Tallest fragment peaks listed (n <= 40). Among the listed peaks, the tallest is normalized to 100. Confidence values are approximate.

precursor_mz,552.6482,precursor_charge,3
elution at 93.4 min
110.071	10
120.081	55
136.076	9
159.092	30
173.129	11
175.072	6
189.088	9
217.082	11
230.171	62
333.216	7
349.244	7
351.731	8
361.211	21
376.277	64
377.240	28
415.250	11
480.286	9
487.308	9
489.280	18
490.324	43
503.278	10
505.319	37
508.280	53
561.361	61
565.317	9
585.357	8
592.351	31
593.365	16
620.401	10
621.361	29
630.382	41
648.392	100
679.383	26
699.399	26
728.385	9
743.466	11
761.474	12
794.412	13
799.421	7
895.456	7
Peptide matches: {"[+229.1629]-FLASLTDSSEK[+229.1629]": 0.99}
Modifications: a TMT 6/10/11-plex tag on the N-terminus and a TMT 6/10/11-plex tag on K11; Calculated monoisotopic mass: 1654.9183 Da; Error: +2.7 ppm; Share of listed intensity explained: 68%; Taxon: Homo sapiens; Order taken from the database: none
Peaks accounted for:
y1	376.28
y2	505.32
y3	592.35
y4	679.38
y5	794.41
y6	895.46
b1	377.24
b2	490.32
b3	561.36
b4	648.39
b5	761.47
y2-H2O	487.31
b4-H2O	630.38
b5-H2O	743.47
a1	349.24
a4	620.40
internal SS	175.07
internal TD-CO	189.09
internal TD	217.08
Imm-F	120.08
whole tag	230.17

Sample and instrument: Derived from Homo sapiens. Experimental condition: strain: HUDEP2; material: cells; mixed conditions: wild type and HBB knockout. The enzyme used for digestion was trypsin. Instrument: LTQ Orbitrap, HCD.